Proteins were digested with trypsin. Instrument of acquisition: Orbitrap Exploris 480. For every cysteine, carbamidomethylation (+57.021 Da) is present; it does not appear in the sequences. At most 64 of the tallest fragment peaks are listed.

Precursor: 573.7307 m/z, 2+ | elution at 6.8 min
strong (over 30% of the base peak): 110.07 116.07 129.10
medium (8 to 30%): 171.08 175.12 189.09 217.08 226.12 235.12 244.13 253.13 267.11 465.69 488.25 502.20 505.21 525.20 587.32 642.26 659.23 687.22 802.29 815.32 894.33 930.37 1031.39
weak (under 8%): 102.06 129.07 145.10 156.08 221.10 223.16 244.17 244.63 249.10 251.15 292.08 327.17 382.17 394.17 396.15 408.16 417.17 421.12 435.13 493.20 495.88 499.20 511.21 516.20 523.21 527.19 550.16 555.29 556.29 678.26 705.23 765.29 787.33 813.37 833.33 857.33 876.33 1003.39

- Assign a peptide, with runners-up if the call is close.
  TDKCMEEHP
Estimated confidence: 0.99
Next best: none close

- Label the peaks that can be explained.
  Imm-E	102.06
Imm-H	110.07
y1	116.07
a2	189.09
b2	217.08
y2-H2O	235.12
int DK	244.13
int EH-H2O	249.10
y2	253.13
int EH	267.11
int CM	292.08
b3-H2O	327.17
y3	382.17
int EEH	396.15
int CME	421.12
y7++	465.69
y4-H2O	493.20
b4	505.21
y4	511.21
b8++	516.20
y8++	523.21
int MEEH	527.19
int CMEE	550.16
y5	642.26
b6	765.29
y6	802.29
b7-H2O	876.33
b7	894.33
a8	1003.39
b8	1031.39